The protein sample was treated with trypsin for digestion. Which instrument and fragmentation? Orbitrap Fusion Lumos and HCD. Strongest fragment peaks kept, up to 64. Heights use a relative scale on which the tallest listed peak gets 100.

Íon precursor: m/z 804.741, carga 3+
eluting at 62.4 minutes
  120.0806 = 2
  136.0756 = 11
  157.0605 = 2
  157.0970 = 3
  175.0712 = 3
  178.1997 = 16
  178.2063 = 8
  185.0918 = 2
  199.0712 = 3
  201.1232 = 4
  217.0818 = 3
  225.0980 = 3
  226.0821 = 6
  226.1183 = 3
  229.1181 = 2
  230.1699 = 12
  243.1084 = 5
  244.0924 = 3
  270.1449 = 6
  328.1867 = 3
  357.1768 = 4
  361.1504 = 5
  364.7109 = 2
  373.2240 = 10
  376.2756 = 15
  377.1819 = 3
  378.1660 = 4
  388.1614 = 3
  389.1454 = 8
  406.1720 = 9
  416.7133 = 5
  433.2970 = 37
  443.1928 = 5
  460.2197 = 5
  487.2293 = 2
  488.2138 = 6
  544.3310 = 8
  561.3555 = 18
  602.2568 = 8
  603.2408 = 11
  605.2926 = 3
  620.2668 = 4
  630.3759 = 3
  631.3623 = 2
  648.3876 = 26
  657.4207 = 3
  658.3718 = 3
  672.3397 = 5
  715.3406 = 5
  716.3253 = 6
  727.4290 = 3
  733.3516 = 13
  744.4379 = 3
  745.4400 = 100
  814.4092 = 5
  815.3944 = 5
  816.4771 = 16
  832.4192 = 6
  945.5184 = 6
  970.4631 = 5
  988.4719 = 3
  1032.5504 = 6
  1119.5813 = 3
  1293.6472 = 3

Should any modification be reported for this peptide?
Modified: yes (a TMT 6/10/11-plex tag on K21).

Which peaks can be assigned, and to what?
376.2756,y1+
433.2970,y2+
561.3555,y3+
648.3876,y4+
745.4400,y5+
373.2240,y5++
816.4771,y6+
945.5184,y7+
1032.5504,y8+
243.1084,b2+
406.1720,b3+
620.2668,b5+
733.3516,b6+
832.4192,b7+
544.3310,y3-NH3+
630.3759,y4-H2O+
631.3623,y4-NH3+
727.4290,y5-H2O+
364.7109,y5-NH3++
225.0980,b2-H2O+
226.0821,b2-NH3+
388.1614,b3-H2O+
389.1454,b3-NH3+
487.2293,b4-H2O+
488.2138,b4-NH3+
602.2568,b5-H2O+
603.2408,b5-NH3+
715.3406,b6-H2O+
716.3253,b6-NH3+
814.4092,b7-H2O+
815.3944,b7-NH3+
988.4719,b9-H2O+
157.0605,int SS-H2O
157.0970,int PS-CO
175.0712,int SS
185.0918,int PS
199.0712,int SE-H2O
201.1232,int SL
217.0818,int SE
229.1181,int DL
328.1867,int VDL
377.1819,int NYV
378.1660,int YVD
136.0756,imm Y
230.1699,intact tag

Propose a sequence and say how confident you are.
QNYVDLVSSLSSSSEAPSQGK[+229.1629]
Posterior probability: 0.99
Next best: n/a

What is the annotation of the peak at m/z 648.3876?
Assignment for m/z 648.3876: y4+, i.e. the last 4 residues (SQGK), charge 1+.

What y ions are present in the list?
y1, y2, y3, y4, y5, y6, y7 and y8.

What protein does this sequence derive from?
Enoyl-CoA delta isomerase 2 (Eci2, Q9WUR2), residues 107 to 127.